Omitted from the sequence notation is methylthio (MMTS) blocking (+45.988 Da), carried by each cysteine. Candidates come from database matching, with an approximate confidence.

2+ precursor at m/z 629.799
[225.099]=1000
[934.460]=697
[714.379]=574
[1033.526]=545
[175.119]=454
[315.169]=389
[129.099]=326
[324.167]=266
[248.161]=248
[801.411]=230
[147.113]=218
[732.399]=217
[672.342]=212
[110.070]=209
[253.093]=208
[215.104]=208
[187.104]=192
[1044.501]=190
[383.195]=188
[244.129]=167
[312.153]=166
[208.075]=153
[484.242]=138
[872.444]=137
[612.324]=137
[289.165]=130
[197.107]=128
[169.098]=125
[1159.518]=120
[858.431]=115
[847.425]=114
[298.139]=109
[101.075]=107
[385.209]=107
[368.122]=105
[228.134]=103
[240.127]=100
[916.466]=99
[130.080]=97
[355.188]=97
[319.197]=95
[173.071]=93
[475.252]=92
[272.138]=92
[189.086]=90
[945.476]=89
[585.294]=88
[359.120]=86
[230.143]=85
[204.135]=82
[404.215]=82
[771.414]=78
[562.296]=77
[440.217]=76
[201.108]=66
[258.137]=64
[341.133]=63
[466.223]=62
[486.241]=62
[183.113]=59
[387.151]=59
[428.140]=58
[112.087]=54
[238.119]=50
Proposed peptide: VN(deam)GDASPAAAEAGK 99%
Bond coverage: 9 of 13
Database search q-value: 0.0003
Peak annotations:
y1 147.113
y2 204.135
y4 404.215
y5 475.252
y8 714.379
y9 801.411
y10 872.444
y12 1044.501
y13 1159.518
b2 215.104
b4 387.151
a3 244.129

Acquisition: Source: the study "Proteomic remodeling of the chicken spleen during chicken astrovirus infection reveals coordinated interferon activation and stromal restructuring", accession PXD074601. organism=Gallus gallus. Experimental condition: strain: specific-pathogen-free White Leghorn; material: spleen; time: 4 days post-infection. Proteins were cut into peptides with trypsin. MS used: Q Exactive.